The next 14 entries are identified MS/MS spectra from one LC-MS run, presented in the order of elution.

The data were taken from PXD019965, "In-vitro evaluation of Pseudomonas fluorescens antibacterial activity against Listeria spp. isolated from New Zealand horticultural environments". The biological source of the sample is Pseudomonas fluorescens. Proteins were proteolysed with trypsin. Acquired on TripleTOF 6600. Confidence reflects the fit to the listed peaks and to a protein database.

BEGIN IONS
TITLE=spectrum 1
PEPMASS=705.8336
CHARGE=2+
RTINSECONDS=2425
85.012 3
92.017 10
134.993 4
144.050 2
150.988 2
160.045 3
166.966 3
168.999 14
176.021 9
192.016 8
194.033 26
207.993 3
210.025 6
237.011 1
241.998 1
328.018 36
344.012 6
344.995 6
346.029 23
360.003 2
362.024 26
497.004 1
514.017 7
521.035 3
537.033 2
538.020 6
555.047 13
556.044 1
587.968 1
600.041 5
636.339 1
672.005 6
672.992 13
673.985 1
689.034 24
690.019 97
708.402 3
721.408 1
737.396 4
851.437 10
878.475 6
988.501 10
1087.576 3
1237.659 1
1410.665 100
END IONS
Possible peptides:
* YC[Carbamidomethyl]VHNTAVAYGR, fairly confident, 90%
Protein's organism: Pseudomonas fluorescens
Residues whose order the peaks leave open: Y1-C2, A7-R12
Peaks accounted for:
mz,ion
636.339,y6
737.396,y7
851.437,y8
988.501,y9
1087.576,y10
1410.665,prec

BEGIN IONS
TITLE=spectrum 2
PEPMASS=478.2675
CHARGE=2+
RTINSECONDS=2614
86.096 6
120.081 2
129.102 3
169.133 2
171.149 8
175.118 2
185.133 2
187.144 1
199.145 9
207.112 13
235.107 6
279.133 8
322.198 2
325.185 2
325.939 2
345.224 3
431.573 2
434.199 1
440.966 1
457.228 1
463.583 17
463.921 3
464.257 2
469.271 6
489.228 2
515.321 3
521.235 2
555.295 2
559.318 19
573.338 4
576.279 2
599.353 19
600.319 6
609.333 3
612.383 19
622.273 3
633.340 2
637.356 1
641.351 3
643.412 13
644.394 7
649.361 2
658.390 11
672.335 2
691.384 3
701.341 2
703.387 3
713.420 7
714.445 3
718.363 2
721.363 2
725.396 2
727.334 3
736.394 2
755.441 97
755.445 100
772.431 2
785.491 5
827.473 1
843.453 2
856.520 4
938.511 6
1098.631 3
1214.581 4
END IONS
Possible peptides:
* QNTPGIGIR, fairly confident, 90%
Protein's organism: Pseudomonas fluorescens
Residues whose order the peaks leave open: G5-I6, G7-I8
Peaks accounted for:
mz,ion
86.096,immonium L/I
175.118,y1
345.224,y3
469.271,prec-H2O++
515.321,y5
612.383,y6
713.420,y7
827.473,y8

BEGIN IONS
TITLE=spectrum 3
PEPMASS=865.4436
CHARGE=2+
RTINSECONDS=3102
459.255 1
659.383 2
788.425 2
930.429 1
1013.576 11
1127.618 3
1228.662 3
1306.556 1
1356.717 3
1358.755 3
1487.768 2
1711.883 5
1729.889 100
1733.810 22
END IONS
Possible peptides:
* ELMGATNPKEAAAGTIR, fairly confident, 90%
Protein's organism: Pseudomonas fluorescens
Residues whose order the peaks leave open: E1-L2, G4-A5, P8-K9, A11-R17
Peaks accounted for:
mz,ion
659.383,y7
788.425,y8
1013.576,y10
1127.618,y11
1228.662,y12
1356.717,y14
1487.768,y15
1729.889,prec

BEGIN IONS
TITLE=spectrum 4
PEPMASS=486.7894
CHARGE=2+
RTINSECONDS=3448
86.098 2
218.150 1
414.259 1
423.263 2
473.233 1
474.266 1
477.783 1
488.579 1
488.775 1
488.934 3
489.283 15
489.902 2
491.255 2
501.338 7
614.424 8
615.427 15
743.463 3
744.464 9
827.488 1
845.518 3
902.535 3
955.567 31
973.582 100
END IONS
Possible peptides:
* AGTELGLIAK, fairly confident, 90%
Protein's organism: Pseudomonas fluorescens
Residues whose order the peaks leave open: A1-T3, G6-I8, A9-K10
Peaks accounted for:
mz,ion
86.098,immonium L/I
218.150,y2
477.783,prec-H2O++
501.338,y5
614.424,y6
743.463,y7
827.488,y8-NH3

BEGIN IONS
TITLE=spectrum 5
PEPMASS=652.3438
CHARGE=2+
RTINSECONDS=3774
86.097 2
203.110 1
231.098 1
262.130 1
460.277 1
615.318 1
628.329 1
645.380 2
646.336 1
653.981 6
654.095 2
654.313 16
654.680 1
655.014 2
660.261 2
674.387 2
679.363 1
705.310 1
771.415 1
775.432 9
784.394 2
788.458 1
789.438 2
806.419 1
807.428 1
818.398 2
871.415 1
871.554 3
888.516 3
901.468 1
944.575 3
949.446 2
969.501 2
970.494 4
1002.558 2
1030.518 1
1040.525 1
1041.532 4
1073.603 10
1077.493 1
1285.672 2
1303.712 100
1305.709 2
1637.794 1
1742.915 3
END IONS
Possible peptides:
* TEANLTDVATLR, fairly confident, 90%
Residues whose order the peaks leave open: T1-E2, D7-R12
Peaks accounted for:
mz,ion
86.097,immonium L/I
231.098,b2
674.387,y6
775.432,y7
888.516,y8
1002.558,y9
1073.603,y10

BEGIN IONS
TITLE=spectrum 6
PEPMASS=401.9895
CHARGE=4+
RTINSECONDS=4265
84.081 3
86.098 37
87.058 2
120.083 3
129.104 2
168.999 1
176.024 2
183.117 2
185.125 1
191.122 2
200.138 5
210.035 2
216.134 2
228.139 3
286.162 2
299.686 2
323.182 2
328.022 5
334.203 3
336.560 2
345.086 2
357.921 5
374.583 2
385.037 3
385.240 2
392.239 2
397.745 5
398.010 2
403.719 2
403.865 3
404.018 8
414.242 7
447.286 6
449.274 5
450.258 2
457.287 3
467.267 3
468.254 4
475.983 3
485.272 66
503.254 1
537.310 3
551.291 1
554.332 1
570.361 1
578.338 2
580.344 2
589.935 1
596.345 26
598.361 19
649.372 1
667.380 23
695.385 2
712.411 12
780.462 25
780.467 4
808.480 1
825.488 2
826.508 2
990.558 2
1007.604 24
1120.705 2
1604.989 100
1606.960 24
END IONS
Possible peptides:
* KVGEALNLLAFSSKK, confident, 99%
Protein's organism: Pseudomonas fluorescens
Residues whose order the peaks leave open: K1-E4, S12-K15
Peaks accounted for:
mz,ion
84.081,immonium K-NH3
86.098,immonium L/I
120.083,immonium F
129.104,y1-H2O
216.134,y4-H2O++
299.686,b6++
414.242,b4
447.286,y8++
449.274,y4
467.267,b5-H2O
468.254,b5-NH3
485.272,b5
578.338,y5-H2O
580.344,b6-H2O
596.345,y5
598.361,b6
649.372,y6-H2O
667.380,y6
695.385,b7-NH3
712.411,b7
780.462,y7
825.488,b8
990.558,y9-NH3
1007.604,y9

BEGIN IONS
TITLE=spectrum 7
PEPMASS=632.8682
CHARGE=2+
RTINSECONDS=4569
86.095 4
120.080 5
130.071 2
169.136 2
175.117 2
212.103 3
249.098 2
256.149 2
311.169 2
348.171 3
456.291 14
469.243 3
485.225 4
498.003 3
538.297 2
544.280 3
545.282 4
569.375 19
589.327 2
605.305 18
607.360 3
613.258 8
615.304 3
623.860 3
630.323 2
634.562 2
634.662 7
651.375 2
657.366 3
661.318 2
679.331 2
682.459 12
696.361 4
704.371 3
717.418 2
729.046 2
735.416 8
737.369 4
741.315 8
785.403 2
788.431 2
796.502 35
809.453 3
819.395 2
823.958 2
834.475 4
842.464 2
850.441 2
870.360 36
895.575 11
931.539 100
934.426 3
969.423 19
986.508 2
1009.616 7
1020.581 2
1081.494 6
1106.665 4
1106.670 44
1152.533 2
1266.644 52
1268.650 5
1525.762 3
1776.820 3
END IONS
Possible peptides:
* ASPNVNILPALR, confident, 99%
Residues whose order the peaks leave open: A1-S2, P9-L11
Peaks accounted for:
mz,ion
86.095,immonium L/I
175.117,y1
311.169,internal PNV
456.291,y4
469.243,b5
538.297,internal PNVNI
569.375,y5
623.860,prec-H2O++
679.331,b7-NH3
682.459,y6
696.361,b7
796.502,y7
809.453,b8
895.575,y8
1009.616,y9
1106.670,y10

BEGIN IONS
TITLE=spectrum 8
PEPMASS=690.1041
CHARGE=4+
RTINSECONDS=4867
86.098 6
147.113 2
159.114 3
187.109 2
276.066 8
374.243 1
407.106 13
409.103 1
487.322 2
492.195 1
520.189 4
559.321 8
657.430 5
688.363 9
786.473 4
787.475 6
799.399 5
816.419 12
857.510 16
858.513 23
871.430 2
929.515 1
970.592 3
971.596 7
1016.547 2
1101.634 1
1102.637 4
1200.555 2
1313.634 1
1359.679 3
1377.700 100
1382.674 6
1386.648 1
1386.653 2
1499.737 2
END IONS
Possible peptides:
* SVLEAENSAEREALLESLQEGQQVK, fairly confident, 90%
Residues whose order the peaks leave open: S1-V2, L3-A13, L15-E16, G21-Q22, Q23-V24
Peaks accounted for:
mz,ion
86.098,immonium L/I
147.113,y1
159.114,a2
187.109,b2
374.243,y3
559.321,y5
688.363,y6
799.399,y7-NH3
816.419,y7
871.430,b16++
929.515,y8
1016.547,y9
1386.648,b13
1499.737,b14
Probable second peptide in the scan: C[Carbamidomethyl]DMIAEGIIGAVK, charge 2, m/z 688.85; its peaks: b2 276.066, b3 407.106, y5 487.322, b4 520.189, y7 657.430, y8 786.473, y9 857.510, y10 970.592, y11 1101.634

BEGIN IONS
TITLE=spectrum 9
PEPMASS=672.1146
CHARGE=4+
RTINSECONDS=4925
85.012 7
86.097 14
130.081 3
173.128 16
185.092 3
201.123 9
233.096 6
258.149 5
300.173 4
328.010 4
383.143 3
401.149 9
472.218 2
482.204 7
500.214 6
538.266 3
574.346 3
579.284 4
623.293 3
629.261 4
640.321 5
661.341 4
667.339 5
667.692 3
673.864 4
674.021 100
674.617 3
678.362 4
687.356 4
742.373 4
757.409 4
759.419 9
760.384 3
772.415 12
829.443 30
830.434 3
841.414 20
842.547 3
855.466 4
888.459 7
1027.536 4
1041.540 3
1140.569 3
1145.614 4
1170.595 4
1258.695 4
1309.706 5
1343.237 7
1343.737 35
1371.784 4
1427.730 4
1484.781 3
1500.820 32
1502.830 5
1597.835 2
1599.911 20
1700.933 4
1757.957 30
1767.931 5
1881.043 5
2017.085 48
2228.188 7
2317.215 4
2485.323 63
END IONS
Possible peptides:
* TVGISPSYLGLIESGERQPDAAIRR, fairly confident, 90%
Residues whose order the peaks leave open: T1-V2, P6-Y8, G10-L11, S14-R25
Peaks accounted for:
mz,ion
86.097,immonium L/I
173.128,a2
201.123,b2
258.149,b3
678.362,y12++
772.415,y21+++
1041.540,b20-H2O++
1484.781,y13
1597.835,y14
1767.931,y16
1881.043,y17
2228.188,y20
2485.323,y23

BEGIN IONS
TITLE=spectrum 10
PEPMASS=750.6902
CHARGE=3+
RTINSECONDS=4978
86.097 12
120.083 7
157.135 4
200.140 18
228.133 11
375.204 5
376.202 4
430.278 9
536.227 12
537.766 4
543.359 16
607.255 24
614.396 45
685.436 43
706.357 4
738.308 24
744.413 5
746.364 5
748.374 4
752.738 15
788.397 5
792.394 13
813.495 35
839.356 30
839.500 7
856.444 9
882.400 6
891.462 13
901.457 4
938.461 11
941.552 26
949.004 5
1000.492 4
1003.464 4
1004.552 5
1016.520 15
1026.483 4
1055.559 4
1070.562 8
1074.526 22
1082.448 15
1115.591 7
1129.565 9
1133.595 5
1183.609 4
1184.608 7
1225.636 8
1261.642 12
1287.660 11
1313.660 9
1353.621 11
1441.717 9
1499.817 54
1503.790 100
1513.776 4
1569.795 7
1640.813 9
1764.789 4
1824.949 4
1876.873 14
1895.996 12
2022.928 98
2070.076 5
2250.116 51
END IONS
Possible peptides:
* NLFLNTGHGTLGWTMAC[Carbamidomethyl]GSGR, fairly confident, 90%
Residues whose order the peaks leave open: N1-L2, L4-H8, G9-L11, C17-R21
Peaks accounted for:
mz,ion
86.097,immonium L/I
120.083,immonium F
200.140,a2
228.133,b2
375.204,b3
536.227,y5
607.255,y6
706.357,b13++
738.308,y7
748.374,b14-NH3++
839.356,y8
1003.464,y19-NH3++
1082.448,y10
1225.636,b12
1353.621,y13
2022.928,y19

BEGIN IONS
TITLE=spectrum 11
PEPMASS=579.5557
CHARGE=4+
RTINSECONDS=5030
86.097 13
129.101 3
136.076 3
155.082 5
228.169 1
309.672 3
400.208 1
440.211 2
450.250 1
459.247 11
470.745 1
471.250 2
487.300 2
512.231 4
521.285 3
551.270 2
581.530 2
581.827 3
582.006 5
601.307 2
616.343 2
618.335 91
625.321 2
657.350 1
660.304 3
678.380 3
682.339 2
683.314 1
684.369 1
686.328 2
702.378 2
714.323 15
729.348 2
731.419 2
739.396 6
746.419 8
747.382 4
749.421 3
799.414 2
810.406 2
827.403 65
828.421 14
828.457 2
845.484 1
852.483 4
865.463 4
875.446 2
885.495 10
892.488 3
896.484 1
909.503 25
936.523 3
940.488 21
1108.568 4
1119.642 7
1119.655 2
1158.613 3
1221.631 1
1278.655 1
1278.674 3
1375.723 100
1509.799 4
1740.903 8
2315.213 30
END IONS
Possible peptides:
* LNEHGYIIPGLGDAGDKIFGTK, fairly confident, 90%
Protein's organism: Pseudomonas fluorescens
Residues whose order the peaks leave open: L1-Y6, G12-D13, G15-K22
Peaks accounted for:
mz,ion
86.097,immonium L/I
129.101,y1-H2O
136.076,immonium Y
155.082,internal PG
459.247,y14+++
470.745,b8++
686.328,a6
714.323,b6
799.414,a7
827.403,b7
865.463,y8
936.523,y9
940.488,b8
1108.568,y11
1221.631,y12
1278.674,y13
1375.723,y14
2315.213,prec
Probable second peptide in the scan: KVPGIEDLGPLPAFQR, charge 3, m/z 579.66; its peaks: b2 228.169, y3 450.250, y4 521.285, y5 618.335, y6 731.419, b7 739.396, b8 852.483, y8 885.495, b9 909.503, b11 1119.642, y14 1509.799

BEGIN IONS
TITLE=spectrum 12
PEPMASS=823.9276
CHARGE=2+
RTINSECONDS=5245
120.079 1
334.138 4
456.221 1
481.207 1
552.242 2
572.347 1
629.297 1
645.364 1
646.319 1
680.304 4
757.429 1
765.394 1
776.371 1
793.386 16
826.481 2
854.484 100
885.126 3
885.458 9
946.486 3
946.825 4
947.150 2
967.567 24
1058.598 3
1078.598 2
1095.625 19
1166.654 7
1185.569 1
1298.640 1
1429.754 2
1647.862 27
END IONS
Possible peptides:
* AFDFAQLPNAGVGLAR, fairly confident, 90%
Residues whose order the peaks leave open: A1-D3, N9-A10, G11-R16
Peaks accounted for:
mz,ion
120.079,immonium F
334.138,b3
481.207,b4
552.242,b5
572.347,y6
680.304,b6
757.429,y8
765.394,a7
793.386,b7
854.484,y9
967.567,y10
1078.598,y11-NH3
1095.625,y11
1166.654,y12

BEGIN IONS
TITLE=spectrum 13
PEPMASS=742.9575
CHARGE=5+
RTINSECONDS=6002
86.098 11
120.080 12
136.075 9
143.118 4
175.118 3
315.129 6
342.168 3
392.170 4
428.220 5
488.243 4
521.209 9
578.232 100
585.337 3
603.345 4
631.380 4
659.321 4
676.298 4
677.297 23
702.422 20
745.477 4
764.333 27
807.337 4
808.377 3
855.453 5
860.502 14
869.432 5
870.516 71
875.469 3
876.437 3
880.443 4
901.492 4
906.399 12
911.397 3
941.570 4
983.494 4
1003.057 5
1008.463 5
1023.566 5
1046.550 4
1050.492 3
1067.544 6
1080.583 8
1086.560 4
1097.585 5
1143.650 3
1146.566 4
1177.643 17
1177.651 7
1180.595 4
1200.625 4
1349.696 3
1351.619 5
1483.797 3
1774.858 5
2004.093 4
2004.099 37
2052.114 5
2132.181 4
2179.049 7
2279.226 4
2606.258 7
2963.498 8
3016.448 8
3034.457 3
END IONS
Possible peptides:
* DAQLLDTLEGEKKDPFMLHYNFPPFSVGEC[Carbamidomethyl]GR, fairly confident, 90%
Protein's organism: Pseudomonas fluorescens
Residues whose order the peaks leave open: D1-Q3, L5-F22, C30-G31
Peaks accounted for:
mz,ion
86.098,immonium L/I
120.080,immonium F
136.075,immonium Y
175.118,y1
315.129,b3
392.170,y3
428.220,b4
521.209,y4
578.232,y5
677.297,y6
764.333,y7
869.432,b22+++
911.397,y8
1008.463,y9
2606.258,b22
3016.448,b26-H2O
3034.457,b26

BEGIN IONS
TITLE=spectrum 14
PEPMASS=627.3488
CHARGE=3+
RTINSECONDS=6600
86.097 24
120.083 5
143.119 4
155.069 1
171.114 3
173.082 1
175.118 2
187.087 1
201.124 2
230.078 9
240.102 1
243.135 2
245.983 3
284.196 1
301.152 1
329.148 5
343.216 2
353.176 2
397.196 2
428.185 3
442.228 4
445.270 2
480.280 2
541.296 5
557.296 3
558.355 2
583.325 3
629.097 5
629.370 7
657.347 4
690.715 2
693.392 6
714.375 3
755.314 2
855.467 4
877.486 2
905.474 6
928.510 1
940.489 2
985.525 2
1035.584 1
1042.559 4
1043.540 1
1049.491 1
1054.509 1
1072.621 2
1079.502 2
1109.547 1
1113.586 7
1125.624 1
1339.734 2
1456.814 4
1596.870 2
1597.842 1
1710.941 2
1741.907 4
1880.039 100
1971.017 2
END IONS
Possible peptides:
* GLLEQLIAHFTEGKPAR, fairly confident, 90%
Protein's organism: Pseudomonas fluorescens
Residues whose order the peaks leave open: G1-L2, E4-Q5, F10-A16
Peaks accounted for:
mz,ion
86.097,immonium L/I
120.083,immonium F
143.119,a2
171.114,b2
175.118,y1
284.196,b3
541.296,b5
557.296,y10++
855.467,y15++
905.474,y8
1042.559,y9
1113.586,y10
1339.734,y12
1596.870,y14
1880.039,prec
Probable second peptide in the scan: DNVIVDLGNNAEALLAREDIISR, charge 4, m/z 628.33; its peaks: b2 230.078, b4 442.228, b10 1054.509, y13 1456.814, y16 1741.907